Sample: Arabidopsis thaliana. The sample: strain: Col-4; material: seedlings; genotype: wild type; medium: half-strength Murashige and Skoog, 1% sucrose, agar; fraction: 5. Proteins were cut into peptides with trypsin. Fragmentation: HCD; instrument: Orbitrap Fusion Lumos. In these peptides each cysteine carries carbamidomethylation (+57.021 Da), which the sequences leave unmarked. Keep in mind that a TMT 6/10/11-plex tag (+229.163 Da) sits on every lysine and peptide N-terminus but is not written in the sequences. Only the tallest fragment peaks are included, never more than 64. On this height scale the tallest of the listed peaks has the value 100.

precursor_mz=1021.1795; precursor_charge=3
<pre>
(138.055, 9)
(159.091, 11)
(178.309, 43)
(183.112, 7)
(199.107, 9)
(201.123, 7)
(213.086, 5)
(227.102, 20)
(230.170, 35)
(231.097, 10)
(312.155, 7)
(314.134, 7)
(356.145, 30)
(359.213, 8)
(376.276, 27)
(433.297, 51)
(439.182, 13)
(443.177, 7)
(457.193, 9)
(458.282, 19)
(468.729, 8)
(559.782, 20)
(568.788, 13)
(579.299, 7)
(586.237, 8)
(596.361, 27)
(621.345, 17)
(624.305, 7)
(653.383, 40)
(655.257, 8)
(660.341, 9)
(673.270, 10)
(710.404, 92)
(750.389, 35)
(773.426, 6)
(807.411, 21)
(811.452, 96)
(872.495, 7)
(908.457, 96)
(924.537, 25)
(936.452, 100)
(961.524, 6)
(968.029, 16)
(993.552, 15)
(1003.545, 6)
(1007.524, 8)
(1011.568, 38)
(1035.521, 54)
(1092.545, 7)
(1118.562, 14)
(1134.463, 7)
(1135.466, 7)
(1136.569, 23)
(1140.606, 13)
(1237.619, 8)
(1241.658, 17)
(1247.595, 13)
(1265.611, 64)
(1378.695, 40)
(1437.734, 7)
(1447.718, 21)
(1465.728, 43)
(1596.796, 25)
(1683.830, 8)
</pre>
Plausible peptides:
* EVYEGEVTELSPEETESLTGGYGK (secure)
Modified residues: only the fixed ones; Share of listed intensity explained: 85%; Bonds covered: 21 of 23; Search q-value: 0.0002; Order not fixed by the main ion series: P12-E14
Peak labels: 183.112 int. VT-H2O | 199.107 int. PE-CO | 201.123 int. VT | 213.086 int. TE-H2O | 227.102 int. PE | 230.170 whole tag | 231.097 int. TE | 314.134 int. SPE | 356.145 int. PEE | 359.213 b(1) | 376.276 y(1) | 433.297 y(2) | 443.177 int. SPEE | 457.193 int. PEET | 458.282 b(2) | 586.237 int. PEETE | 596.361 y(3) | 621.345 b(3) | 653.383 y(4) | 673.270 int. PEETES | 710.404 y(5) | 750.389 b(4) | 807.411 b(5) | 811.452 y(6) | 908.457 a(6) | 924.537 y(7) | 936.452 b(6) | 993.552 y(8)-H2O | 1007.524 a(7) | 1011.568 y(8) | 1035.521 b(7) | 1118.562 b(8)-H2O | 1136.569 b(8) | 1140.606 y(9) | 1237.619 a(9) | 1241.658 y(10) | 1247.595 b(9)-H2O | 1265.611 b(9) | 1378.695 b(10) | 1437.734 a(11) | 1447.718 b(11)-H2O | 1465.728 b(11) | 1596.796 y(13) | 1683.830 y(14)